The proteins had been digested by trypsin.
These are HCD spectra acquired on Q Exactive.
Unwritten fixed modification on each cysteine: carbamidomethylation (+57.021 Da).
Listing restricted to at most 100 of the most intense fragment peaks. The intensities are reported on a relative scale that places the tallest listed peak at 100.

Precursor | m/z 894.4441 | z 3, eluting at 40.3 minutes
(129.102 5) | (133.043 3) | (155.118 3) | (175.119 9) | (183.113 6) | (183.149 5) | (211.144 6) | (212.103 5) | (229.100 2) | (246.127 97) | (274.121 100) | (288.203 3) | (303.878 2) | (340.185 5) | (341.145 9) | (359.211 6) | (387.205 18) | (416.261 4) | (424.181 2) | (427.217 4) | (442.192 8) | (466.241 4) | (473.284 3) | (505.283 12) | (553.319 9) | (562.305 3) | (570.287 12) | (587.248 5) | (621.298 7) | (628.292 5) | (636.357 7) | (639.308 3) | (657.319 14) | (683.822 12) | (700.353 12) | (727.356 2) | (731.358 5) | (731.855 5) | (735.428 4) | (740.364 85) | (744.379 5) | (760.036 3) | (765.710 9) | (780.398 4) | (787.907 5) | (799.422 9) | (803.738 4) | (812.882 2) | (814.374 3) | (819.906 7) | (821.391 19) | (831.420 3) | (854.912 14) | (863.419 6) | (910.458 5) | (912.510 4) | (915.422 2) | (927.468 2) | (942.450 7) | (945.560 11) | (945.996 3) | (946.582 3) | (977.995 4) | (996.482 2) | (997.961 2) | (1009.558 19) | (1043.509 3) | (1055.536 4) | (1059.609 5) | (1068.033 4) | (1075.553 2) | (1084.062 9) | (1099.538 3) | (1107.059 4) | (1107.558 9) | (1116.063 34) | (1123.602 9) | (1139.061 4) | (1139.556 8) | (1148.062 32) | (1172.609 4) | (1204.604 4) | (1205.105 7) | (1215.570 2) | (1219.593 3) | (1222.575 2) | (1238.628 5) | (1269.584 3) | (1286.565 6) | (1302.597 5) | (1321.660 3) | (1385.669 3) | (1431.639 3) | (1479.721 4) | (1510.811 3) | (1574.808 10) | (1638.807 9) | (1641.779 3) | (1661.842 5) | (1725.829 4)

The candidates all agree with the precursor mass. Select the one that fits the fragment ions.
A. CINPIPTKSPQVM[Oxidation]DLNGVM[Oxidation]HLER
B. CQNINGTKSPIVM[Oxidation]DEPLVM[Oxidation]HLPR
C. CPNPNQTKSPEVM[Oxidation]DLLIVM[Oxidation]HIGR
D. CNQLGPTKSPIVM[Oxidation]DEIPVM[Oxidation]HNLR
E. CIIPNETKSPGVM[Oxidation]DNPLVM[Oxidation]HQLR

E, sequence CIIPNETKSPGVM[Oxidation]DNPLVM[Oxidation]HQLR.

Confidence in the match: very high
Annotation:
a1: 133.043
y1: 175.119
int. IP-CO: 183.149
int. IP: 211.144
int. PN: 212.103
a2: 246.127
b2: 274.121
y2: 288.203
int. PNE: 341.145
a3: 359.211
b3: 387.205
y3: 416.261
int. PNET: 442.192
y8-CH4SO^2: 473.284
y8^2: 505.283
y4: 553.319
y9^2: 562.305
int. PNETK: 570.287
y5-CH4SO: 636.357
int. PNETKS: 657.319
y5: 700.353
y6-CH4SO: 735.428
y20^3: 765.710
y14-CH4SO^2: 787.907
y6: 799.422
y14^2: 819.906
y15-CH4SO^2: 831.420
y15-NH3^2: 854.912
y15^2: 863.419
y7: 912.510
y16^2: 927.468
y8-CH4SO: 945.560
y17-CH4SO^2: 945.996
y17^2: 977.995
y8: 1009.558
b9: 1043.509
y9-CH4SO: 1059.609
y19^2: 1099.538
y20-CH4SO^2: 1116.063
y9: 1123.602
y20-H2O^2: 1139.061
y20-NH3^2: 1139.556
y20^2: 1148.062
y21-CH4SO^2: 1172.609
y21^2: 1204.604
y21^2 iso1: 1205.105
y10: 1238.628
y11-CH4SO: 1321.660
y11: 1385.669
y14-CH4SO: 1574.808
y14: 1638.807
y15-CH4SO: 1661.842
y15: 1725.829